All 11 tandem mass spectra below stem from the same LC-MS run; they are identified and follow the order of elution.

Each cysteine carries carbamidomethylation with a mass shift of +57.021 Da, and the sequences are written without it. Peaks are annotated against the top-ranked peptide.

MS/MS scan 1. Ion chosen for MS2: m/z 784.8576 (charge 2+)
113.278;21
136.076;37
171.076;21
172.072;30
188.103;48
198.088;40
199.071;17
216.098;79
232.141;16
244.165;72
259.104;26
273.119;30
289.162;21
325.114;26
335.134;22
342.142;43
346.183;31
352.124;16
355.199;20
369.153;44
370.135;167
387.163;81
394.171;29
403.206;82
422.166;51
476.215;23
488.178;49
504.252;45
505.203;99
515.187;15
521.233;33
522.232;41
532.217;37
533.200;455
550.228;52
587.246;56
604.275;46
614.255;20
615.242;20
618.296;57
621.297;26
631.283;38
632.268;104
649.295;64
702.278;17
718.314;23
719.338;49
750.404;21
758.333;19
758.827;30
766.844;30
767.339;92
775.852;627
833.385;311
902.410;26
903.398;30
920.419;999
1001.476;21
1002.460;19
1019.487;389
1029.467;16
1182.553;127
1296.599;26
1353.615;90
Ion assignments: 232.14 y2 +GR | 289.16 y3 +G | 346.18 y4 +G | 403.21 y5 +G | 504.25 y6 +T | 618.30 y7 +N | 719.34 y8 +T | 833.39 y10 +GG | 920.42 y11 +S | 1019.49 y12 +V | 1182.55 y13 +Y | 1296.60 y14 +N | 1353.62 y15 +G | 216.10 b2 +QS | 273.12 b3 +G | 387.16 b4 +N | 550.23 b5 +Y | 649.30 b6 +V | 902.41 y11-H2O | 903.40 y11-NH3 | 1001.48 y12-H2O | 1002.46 y12-NH3 | 198.09 b2-H2O | 199.07 b2-NH3 | 369.15 b4-H2O | 370.14 b4-NH3 | 532.22 b5-H2O | 533.20 b5-NH3 | 631.28 b6-H2O | 632.27 b6-NH3 | 718.31 b7-H2O | 188.10 a2 | 522.23 a5 | 621.30 a6 | 775.85 prec-H2O^2+ | 172.07 internal GN | 259.10 internal SGN | 335.13 internal GNY | 422.17 internal SGNY | 136.08 immonium Y
Rank 1: QSGNYVSGGTNTGGGGR, probability 99%
Modifications: none; Backbone bonds with an ion: 13 of 16; Organism: Pristionchus pacificus

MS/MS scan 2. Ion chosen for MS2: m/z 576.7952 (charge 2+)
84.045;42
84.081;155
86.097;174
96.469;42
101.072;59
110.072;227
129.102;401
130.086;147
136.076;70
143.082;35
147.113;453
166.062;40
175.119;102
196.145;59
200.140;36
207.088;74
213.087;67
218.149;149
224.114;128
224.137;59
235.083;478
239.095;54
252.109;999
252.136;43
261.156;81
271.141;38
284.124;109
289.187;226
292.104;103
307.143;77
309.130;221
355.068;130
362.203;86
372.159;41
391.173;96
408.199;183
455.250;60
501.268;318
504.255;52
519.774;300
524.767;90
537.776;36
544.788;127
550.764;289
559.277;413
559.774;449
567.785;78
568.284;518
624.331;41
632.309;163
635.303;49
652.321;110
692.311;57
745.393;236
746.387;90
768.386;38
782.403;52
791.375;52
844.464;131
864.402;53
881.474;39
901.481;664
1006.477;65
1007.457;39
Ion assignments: 147.11 y1 +K | 218.15 y2 +A | 289.19 y3 +A | 501.27 y5 +PD | 632.31 y6 +M | 745.39 y7 +I | 844.46 y8 +V | 901.48 y9 +G | 519.77 y10^2+ +H | 252.11 b2 +NH | 309.13 b3 +G | 408.20 b4 +V | 652.32 b6 +IM | 864.40 b8 +PD | 1006.48 b10 +AA | 129.10 y1-H2O | 130.09 y1-NH3 | 200.14 y2-H2O | 235.08 b2-NH3 | 292.10 b3-NH3 | 391.17 b4-NH3 | 504.26 b5-NH3 | 635.30 b6-NH3 | 224.11 a2 | 624.33 a6 | 567.79 prec-H2O^2+ | 568.28 prec-NH3^2+ | 143.08 internal AA | 213.09 internal PD | 284.12 internal PDA | 84.08 immonium K-NH3 | 86.10 immonium L/I | 110.07 immonium H
Rank 1: NHGVIMPDAAK, probability 99%
Modifications: none; Backbone bonds with an ion: 9 of 10; Organism: Pristionchus pacificus

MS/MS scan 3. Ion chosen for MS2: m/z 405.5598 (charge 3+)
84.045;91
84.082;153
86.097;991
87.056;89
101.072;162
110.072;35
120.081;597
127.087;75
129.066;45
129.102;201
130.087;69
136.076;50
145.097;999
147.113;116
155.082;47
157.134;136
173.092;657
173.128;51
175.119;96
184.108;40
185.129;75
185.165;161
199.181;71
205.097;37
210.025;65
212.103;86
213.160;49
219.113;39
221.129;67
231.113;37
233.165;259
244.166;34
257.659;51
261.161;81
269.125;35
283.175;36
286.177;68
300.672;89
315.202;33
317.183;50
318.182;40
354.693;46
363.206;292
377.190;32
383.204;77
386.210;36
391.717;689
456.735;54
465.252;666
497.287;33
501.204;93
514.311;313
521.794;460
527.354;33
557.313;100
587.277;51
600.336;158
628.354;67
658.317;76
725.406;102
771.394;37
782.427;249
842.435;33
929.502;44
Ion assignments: 147.11 y1 +K | 514.31 y4 +PNR | 257.66 y4^2+ | 628.35 y5 +N | 725.41 y6 +P | 363.21 y6^2+ | 782.43 y7 +G | 391.72 y7^2+ | 929.50 y8 +F | 465.25 y8^2+ | 521.79 y9^2+ +L | 557.31 y10^2+ +A | 173.09 b2 +TA | 286.18 b3 +L | 129.10 y1-H2O | 130.09 y1-NH3 | 497.29 y4-NH3 | 354.69 y6-NH3^2+ | 383.20 y7-NH3^2+ | 456.74 y8-NH3^2+ | 155.08 b2-H2O | 145.10 a2 | 157.13 internal AL-CO | 184.11 internal PN-CO | 185.13 internal AL | 205.10 internal FG | 212.10 internal PN | 233.17 internal LF-CO | 261.16 internal LF | 269.13 internal GPN | 318.18 internal LFG | 84.08 immonium K-NH3 | 86.10 immonium L/I | 87.06 immonium N | 120.08 immonium F
Rank 1: TALFGPNPNRK, probability 99%
Modifications: none; Backbone bonds with an ion: 8 of 10; Organism: Pristionchus pacificus

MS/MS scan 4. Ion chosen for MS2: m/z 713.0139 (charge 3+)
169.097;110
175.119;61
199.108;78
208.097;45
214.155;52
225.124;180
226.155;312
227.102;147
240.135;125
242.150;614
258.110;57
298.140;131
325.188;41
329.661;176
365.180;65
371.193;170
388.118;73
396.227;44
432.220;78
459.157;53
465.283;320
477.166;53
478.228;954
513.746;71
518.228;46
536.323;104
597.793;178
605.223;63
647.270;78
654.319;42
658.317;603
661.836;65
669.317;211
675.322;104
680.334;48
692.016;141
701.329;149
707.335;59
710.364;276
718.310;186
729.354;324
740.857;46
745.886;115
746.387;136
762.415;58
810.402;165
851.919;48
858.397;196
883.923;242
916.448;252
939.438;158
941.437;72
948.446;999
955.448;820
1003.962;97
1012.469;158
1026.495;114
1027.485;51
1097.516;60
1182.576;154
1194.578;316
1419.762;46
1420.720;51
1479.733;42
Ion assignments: 175.12 y1 +R | 432.22 y3 +QE | 658.32 y5 +PE | 329.66 y5^2+ | 729.35 y6 +A | 365.18 y6^2+ | 858.40 y7 +E | 955.45 y8 +P | 478.23 y8^2+ | 1026.50 y9 +A | 513.75 y9^2+ | 1097.52 y10 +A | 1194.58 y11 +P | 597.79 y11^2+ | 661.84 y12^2+ +K | 710.36 y13^2+ +P | 745.89 y14^2+ +A | 810.40 y15^2+ +E | 883.92 y16^2+ +M(ox) | 948.45 y17^2+ +E | 1012.47 y18^2+ +Q | 675.32 y18^3+ | 242.15 b2 +IQ | 371.19 b3 +E | 518.23 b4 +M(ox) | 647.27 b5 +E | 718.31 b6 +A | 1182.58 b11 | 851.92 y16-CH4SO^2+ | 916.45 y17-CH4SO^2+ | 939.44 y17-H2O^2+ | 1003.96 y18-NH3^2+ | 225.12 b2-NH3 | 214.16 a2 | 707.34 prec-NH3^3+ | 169.10 internal AP | 199.11 internal PE-CO | 226.16 internal PK | 227.10 internal PE | 240.14 internal PAA | 258.11 internal QE | 298.14 internal EAP | 465.28 internal PKPAA | 477.17 internal EM(ox)EA | 746.39 y14^2+ isotope
Rank 1: IQEM(ox)EAPKPAAPEAPEQER, probability 99%
Modifications: oxidation on M4; Backbone bonds with an ion: 16 of 18; Organism: Pristionchus pacificus

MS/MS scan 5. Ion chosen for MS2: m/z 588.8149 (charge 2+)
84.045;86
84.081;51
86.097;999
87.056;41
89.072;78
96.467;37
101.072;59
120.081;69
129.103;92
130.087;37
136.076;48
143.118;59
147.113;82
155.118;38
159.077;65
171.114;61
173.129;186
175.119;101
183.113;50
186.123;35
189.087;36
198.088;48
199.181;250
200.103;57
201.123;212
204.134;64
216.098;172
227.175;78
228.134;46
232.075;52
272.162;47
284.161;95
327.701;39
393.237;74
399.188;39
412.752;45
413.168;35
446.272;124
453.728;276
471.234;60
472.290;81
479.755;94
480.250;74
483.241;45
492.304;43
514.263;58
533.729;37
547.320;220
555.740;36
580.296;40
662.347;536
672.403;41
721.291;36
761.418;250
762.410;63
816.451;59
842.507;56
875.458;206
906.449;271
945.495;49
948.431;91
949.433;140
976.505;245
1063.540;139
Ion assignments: 175.12 y1 +R | 446.27 y4 +GLT | 547.32 y5 +T | 662.35 y6 +D | 761.42 y7 +V | 875.46 y8 +N | 976.51 y9 +T | 1063.54 y10 +S | 201.12 b2 +LS | 479.76 y9-H2O^2+ | 183.11 b2-H2O | 284.16 b3-H2O | 399.19 b4-NH3 | 173.13 a2 | 580.30 prec-NH3^2+ | 143.12 internal GL-CO | 159.08 internal TG | 171.11 internal GL | 189.09 internal ST | 198.09 internal TN-H2O | 216.10 internal TN | 272.16 internal TGL | 86.10 immonium L/I | 87.06 immonium N
Rank 1: LSTNVDTGLTR, probability 99%
Modifications: none; Backbone bonds with an ion: 8 of 10; Organism: Pristionchus pacificus

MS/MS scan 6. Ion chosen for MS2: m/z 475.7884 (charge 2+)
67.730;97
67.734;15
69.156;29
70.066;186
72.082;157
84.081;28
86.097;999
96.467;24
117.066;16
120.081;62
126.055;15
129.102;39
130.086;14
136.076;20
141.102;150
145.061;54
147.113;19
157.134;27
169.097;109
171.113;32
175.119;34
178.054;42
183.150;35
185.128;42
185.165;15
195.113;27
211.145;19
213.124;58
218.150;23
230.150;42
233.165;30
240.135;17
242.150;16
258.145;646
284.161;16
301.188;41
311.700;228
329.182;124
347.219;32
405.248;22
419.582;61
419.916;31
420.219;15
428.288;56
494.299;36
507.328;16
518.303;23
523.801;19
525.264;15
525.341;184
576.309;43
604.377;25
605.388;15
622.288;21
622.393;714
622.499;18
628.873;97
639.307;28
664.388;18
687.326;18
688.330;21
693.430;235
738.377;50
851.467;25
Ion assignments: 147.11 y1 +K | 218.15 y2 +A | 428.29 y4 +PL | 525.34 y5 +P | 622.39 y6 +P | 311.70 y6^2+ | 693.43 y7 +A | 347.22 y7^2+ | 145.06 b2 +SG | 258.15 b3 +L | 329.18 b4 +A | 129.10 y1-H2O | 130.09 y1-NH3 | 240.14 b3-H2O | 117.07 a2 | 230.15 a3 | 301.19 a4 | 141.10 internal AP-CO | 157.13 internal LA-CO | 169.10 internal AP | 171.11 internal GL | 183.15 internal PL-CO | 185.13 internal LA | 195.11 internal PP | 211.15 internal PL | 242.15 internal GLA | 405.25 internal PPPL | 70.07 immonium P | 84.08 immonium K-NH3 | 86.10 immonium L/I
Rank 1: SGLAPPPLAK, probability 99%
Modifications: none; Backbone bonds with an ion: 7 of 9; Organism: Pristionchus pacificus
Likely also present: SSVHDIVLVGGSTR (3+), giving 175.12 y1 | 420.22 y4 | 576.31 y6 | 639.31 b6 | 738.38 b7 | 851.47 b8

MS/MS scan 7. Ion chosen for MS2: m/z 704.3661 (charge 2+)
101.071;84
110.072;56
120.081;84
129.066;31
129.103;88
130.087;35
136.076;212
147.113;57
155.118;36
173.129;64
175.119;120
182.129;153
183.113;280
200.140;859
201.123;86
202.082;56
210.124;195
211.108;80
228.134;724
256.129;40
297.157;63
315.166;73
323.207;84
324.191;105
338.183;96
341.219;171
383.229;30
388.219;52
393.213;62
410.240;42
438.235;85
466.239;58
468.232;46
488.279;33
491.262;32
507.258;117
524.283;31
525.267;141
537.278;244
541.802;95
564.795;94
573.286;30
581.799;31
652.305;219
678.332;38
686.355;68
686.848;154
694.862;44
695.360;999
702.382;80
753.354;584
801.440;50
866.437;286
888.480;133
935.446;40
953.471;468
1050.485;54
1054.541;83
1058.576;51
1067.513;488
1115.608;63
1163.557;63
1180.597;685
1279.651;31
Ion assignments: 175.12 y1 +R | 338.18 y2 +Y | 466.24 y3 +Q | 537.28 y4 +A | 652.31 y5 +D | 753.35 y6 +T | 866.44 y7 +L | 953.47 y8 +S | 1067.51 y9 +N | 1180.60 y10 +L | 228.13 b2 +QV | 341.22 b3 +L | 468.23 y8-H2O^2+ | 1050.49 y9-NH3 | 581.80 y10-H2O^2+ | 210.12 b2-H2O | 211.11 b2-NH3 | 323.21 b3-H2O | 324.19 b3-NH3 | 438.24 b4-NH3 | 524.28 b5-H2O | 525.27 b5-NH3 | 101.07 a1 | 200.14 a2 | 695.36 prec-H2O^2+ | 173.13 internal SL-CO | 183.11 internal SL-H2O | 201.12 internal SL | 202.08 internal NS | 297.16 internal LNS-H2O | 315.17 internal LNS | 136.08 immonium Y
Rank 1: QVLNSLTDAQYR, probability 99%
Modifications: none; Backbone bonds with an ion: 10 of 11; Organism: Pristionchus pacificus
Likely also present: AGYGGLSVSVQGPSK (2+), giving 129.07 b2 | 147.11 y1 | 388.22 y4 | 702.38 y7 | 888.48 y9 | 1115.61 y12

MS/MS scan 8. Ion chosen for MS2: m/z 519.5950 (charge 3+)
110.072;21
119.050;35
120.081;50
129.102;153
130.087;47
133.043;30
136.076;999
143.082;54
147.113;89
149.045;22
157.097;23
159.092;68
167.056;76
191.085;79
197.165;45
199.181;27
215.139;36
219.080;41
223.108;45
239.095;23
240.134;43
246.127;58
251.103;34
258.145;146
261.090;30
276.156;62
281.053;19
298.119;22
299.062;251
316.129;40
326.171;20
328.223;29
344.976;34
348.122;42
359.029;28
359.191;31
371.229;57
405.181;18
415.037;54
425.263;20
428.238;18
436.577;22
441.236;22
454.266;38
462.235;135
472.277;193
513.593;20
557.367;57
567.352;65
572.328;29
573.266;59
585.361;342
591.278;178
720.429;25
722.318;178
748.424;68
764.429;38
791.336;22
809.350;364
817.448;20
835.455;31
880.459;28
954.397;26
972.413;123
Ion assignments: 147.11 y1 +K | 276.16 y2 +E | 462.24 y3 +W | 591.28 y4 +E | 722.32 y5 +M | 809.35 y6 +S | 405.18 y6^2+ | 972.41 y7 +Y | 258.15 b2 +KE | 359.19 b3 +T | 472.28 b4 +L | 585.36 b5 +L | 748.42 b6 +Y | 835.46 b7 +S | 129.10 y1-H2O | 130.09 y1-NH3 | 223.11 y3-NH3^2+ | 573.27 y4-H2O | 791.34 y6-H2O | 954.40 y7-H2O | 240.13 b2-H2O | 454.27 b4-H2O | 567.35 b5-H2O | 817.45 b7-H2O | 557.37 a5 | 720.43 a6 | 513.59 prec-H2O^3+ | 191.09 internal SM-CO | 215.14 internal TL | 219.08 internal SM | 251.10 internal YS | 261.09 internal ME | 298.12 internal EW-H2O | 316.13 internal EW | 328.22 internal TLL | 348.12 internal SME | 136.08 immonium Y | 159.09 immonium W
Rank 1: KETLLYSMEWEK, probability 99%
Modifications: none; Backbone bonds with an ion: 10 of 11

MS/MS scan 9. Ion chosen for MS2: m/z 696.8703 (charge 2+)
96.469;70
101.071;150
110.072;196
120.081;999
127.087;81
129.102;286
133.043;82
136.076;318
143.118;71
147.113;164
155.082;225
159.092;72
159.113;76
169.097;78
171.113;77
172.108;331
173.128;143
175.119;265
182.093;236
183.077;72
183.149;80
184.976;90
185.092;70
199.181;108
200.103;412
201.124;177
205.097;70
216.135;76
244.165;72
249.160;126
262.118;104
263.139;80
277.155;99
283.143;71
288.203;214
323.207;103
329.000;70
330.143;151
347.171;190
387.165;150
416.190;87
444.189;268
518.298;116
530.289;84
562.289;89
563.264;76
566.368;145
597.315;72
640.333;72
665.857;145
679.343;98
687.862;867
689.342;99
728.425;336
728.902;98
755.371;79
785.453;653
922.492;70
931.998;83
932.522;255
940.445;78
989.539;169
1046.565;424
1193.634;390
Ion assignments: 175.12 y1 +R | 288.20 y2 +I | 518.30 y4 +TE | 728.43 y6 +PI | 785.45 y7 +G | 932.52 y8 +F | 989.54 y9 +G | 1046.57 y10 +G | 1193.63 y11 +F | 597.32 y11^2+ | 200.10 b2 +QA | 347.17 b3 +F | 182.09 b2-H2O | 183.08 b2-NH3 | 330.14 b3-NH3 | 387.17 b4-NH3 | 444.19 b5-NH3 | 101.07 a1 | 172.11 a2 | 687.86 prec-H2O^2+ | 127.09 internal GP-CO | 155.08 internal GP | 205.10 internal FG | 262.12 internal FGG | 120.08 immonium F
Rank 1: QAFGGFGPITEIR, probability 99%
Modifications: none; Backbone bonds with an ion: 9 of 12; Organism: Pristionchus pacificus

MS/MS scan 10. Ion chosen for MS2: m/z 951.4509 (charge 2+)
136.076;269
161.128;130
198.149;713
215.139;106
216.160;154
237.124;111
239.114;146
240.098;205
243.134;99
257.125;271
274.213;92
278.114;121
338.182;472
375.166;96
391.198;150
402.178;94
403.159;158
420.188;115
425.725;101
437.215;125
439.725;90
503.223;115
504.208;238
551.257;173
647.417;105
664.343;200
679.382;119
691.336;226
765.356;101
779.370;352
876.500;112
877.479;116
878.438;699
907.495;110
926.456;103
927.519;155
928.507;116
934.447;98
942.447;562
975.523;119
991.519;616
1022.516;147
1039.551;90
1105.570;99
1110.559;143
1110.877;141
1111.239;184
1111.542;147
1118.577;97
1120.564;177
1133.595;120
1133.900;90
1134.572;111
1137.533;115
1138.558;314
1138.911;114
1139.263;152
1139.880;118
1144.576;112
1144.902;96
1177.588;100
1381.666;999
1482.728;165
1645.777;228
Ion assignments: 338.18 y2 +YR | 679.38 y5 +ILD | 907.50 y7 +LD | 1022.52 y8 +D | 1137.53 y9 +D | 1381.67 y11 +PF | 691.34 y11^2+ | 1645.78 y13 +YT | 257.13 b2 +QQ | 420.19 b3 +Y | 765.36 b6 +TPF | 239.11 b2-H2O | 240.10 b2-NH3 | 402.18 b3-H2O | 403.16 b3-NH3 | 503.22 b4-H2O | 504.21 b4-NH3 | 942.45 prec-H2O^2+ | 136.08 immonium Y
Rank 1: QQYTPFDDLDILDYR, probability 99%
Modifications: none; Backbone bonds with an ion: 8 of 14; Organism: Pristionchus pacificus

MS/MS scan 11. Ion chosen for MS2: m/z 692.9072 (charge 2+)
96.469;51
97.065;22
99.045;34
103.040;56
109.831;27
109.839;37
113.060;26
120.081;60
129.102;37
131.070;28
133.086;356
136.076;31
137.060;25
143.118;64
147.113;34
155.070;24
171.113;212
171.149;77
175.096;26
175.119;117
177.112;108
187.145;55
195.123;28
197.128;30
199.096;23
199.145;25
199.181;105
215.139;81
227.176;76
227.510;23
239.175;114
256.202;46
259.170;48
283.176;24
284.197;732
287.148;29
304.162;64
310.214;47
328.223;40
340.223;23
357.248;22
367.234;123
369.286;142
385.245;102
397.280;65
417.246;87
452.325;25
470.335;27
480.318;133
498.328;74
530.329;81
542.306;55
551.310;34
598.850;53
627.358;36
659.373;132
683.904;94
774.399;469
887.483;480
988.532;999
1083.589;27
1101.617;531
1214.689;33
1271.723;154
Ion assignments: 175.12 y1 +R | 304.16 y2 +E | 417.25 y3 +L | 530.33 y4 +I | 659.37 y5 +E | 774.40 y6 +D | 887.48 y7 +L | 988.53 y8 +T | 1101.62 y9 +L | 551.31 y9^2+ | 1214.69 y10 +I | 1271.72 y11 +G | 171.11 b2 +IG | 284.20 b3 +I | 397.28 b4 +L | 498.33 b5 +T | 542.31 y9-H2O^2+ | 598.85 y10-H2O^2+ | 627.36 y11-H2O^2+ | 480.32 b5-H2O | 143.12 a2 | 256.20 a3 | 369.29 a4 | 470.34 a5 | 683.90 prec-H2O^2+ | 187.15 internal LT-CO | 197.13 internal LT-H2O | 199.18 internal IL-CO | 215.14 internal LT | 227.18 internal IL | 310.21 internal ILT-H2O | 328.22 internal ILT | 385.25 internal GILT
Rank 1: IGILTLDEILER, probability 99%
Modifications: none; Backbone bonds with an ion: 11 of 11; Organism: Pristionchus pacificus

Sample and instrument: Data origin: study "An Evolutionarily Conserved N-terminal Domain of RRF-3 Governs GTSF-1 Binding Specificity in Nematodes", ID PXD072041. Species listed for the study: Caenorhabditis briggsae and Pristionchus pacificus. Recorded for this sample: material: whole animals (gravid adults); genotype: wild type; treatment: IgG control (rabbit IgG); time: adult; extract: immunoprecipitation. enzyme=trypsin. The peptide ions were fragmented by HCD; the mass spectrometer was Q Exactive Plus.